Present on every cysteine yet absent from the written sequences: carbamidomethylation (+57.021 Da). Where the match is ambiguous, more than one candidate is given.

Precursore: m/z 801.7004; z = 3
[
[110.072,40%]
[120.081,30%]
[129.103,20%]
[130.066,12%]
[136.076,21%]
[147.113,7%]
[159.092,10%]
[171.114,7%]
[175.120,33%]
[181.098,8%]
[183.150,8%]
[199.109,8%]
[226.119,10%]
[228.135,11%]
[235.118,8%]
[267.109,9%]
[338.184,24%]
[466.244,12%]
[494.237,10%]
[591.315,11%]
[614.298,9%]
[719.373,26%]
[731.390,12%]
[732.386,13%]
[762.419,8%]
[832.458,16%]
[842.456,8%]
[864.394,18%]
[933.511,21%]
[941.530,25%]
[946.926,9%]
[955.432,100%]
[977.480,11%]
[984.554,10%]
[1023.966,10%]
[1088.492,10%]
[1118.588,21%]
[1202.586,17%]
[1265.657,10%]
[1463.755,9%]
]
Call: no peptide assigned

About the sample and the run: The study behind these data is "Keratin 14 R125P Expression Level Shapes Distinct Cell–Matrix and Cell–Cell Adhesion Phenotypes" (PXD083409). The sample comes from Homo sapiens. Sample details: material: integrin adhesion complexes from keratinocytes; time: 72 h culture; extract: DTBP-crosslinked integrin adhesion complex isolation, in-gel trypsin digestion. The proteins were cleaved with trypsin. Instrument used: Q Exactive HF.